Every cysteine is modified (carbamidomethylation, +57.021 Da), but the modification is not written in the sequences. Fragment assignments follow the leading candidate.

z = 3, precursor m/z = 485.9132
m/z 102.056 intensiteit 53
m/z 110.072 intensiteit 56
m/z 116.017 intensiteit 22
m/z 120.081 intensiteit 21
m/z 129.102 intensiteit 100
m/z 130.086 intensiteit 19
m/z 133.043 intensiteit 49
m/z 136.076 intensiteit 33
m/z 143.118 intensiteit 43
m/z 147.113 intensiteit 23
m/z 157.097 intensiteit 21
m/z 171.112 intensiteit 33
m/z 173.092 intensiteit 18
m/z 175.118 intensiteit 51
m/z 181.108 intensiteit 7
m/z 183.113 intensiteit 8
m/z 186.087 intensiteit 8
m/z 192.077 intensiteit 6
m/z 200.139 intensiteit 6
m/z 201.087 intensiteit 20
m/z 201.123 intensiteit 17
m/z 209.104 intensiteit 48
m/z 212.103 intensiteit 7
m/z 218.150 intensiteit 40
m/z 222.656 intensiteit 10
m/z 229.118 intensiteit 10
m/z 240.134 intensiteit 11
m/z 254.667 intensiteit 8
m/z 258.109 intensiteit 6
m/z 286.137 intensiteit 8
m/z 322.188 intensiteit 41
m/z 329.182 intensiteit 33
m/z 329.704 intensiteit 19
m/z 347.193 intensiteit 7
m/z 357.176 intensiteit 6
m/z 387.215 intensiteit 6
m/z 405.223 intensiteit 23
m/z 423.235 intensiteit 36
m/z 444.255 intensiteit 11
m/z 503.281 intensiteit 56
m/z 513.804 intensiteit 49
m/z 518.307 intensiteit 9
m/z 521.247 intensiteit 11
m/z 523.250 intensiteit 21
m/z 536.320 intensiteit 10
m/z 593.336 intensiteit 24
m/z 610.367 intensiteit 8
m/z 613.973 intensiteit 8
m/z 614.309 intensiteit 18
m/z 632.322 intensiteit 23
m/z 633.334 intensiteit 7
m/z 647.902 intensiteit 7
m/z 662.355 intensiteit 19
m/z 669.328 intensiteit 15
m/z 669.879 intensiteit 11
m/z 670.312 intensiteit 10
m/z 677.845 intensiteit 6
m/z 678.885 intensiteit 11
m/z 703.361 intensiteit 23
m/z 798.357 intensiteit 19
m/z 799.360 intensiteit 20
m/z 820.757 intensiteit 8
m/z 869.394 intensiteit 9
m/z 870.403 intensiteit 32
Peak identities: 147.11 (y(1)) | 218.15 (y(2)) | 347.19 (y(3)) | 503.28 (y(5)) | 632.32 (y(6)) | 703.36 (y(7)) | 209.10 (b(2)) | 322.19 (b(3)) | 423.24 (b(4)) | 536.32 (b(5)) | 593.34 (b(6)) | 129.10 (y(1)-H2O) | 130.09 (y(1)-NH3) | 200.14 (y(2)-H2O) | 201.12 (y(2)-NH3) | 329.18 (y(3)-H2O) | 614.31 (y(6)-H2O) | 405.22 (b(4)-H2O) | 518.31 (b(5)-H2O) | 181.11 (a(2)) | 258.11 (internal AEG) | 286.14 (internal EGV) | 357.18 (internal AEGV) | 102.06 (imm E) | 110.07 (imm H) | 133.04 (imm C(cam))
Putative peptide: AHITLGCAEGVEAK, probability 99%
Chemical formula: C61H102N18O21S
Calculated mass: 1454.7188 Da
Precursor mass error: -0.7 ppm
Intensity explained: 54%
Bonds covered: 11 of 13
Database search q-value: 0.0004
Measured neutral mass: 1454.718 Da
Order not shown by the fragments: A1-H2, G10-V11

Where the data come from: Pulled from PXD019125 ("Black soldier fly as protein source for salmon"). Organism: Salmo salar. Experimental condition: material: skin mucus; time: 7 weeks of feeding. The digest was prepared with trypsin. Instrument: Q Exactive (fragmentation by HCD).